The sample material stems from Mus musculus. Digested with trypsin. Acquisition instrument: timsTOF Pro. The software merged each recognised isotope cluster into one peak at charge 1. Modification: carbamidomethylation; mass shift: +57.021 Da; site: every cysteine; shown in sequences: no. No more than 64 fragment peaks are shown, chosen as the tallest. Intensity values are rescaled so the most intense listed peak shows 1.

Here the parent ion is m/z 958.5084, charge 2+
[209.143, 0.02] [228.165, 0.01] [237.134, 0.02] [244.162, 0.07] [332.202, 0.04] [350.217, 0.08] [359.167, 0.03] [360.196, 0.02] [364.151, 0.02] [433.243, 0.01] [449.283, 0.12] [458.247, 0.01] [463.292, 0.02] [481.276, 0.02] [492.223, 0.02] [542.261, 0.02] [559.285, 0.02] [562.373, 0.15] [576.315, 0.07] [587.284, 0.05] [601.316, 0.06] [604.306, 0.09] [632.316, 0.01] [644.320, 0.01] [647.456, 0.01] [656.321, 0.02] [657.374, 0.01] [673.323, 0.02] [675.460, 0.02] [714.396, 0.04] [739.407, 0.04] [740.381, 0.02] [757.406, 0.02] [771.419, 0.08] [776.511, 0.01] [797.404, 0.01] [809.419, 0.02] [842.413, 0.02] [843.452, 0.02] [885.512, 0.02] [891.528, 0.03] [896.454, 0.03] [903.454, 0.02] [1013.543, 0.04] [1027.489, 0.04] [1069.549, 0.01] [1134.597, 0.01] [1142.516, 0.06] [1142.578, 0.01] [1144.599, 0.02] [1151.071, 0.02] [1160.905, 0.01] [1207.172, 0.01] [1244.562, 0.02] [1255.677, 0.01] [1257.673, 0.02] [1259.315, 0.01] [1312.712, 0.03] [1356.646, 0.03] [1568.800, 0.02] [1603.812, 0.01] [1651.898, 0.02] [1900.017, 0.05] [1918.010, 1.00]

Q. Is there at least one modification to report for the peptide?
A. No, there is none to report.

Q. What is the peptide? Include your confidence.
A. FTQNLGLEELGIELDPK
Assignment confidence: firm
Lower-ranked matches: none found

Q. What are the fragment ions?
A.
| m/z | ion |
|---|---|
| 244.162 | y2 |
| 359.167 | b3-H2O |
| 587.284 | b5-NH3 |
| 601.316 | y5 |
| 604.306 | b5 |
| 714.396 | y6 |
| 771.419 | y7 |
| 903.454 | b8 |
| 1013.543 | y9 |
| 1142.578 | y10 |
| 1255.677 | y11 |
| 1312.712 | y12 |

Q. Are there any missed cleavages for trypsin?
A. Missed sites: 0.

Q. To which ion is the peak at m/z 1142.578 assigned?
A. Peak at m/z 1142.578, assigned y10: the last 10 residues (EELGIELDPK), charge 1+.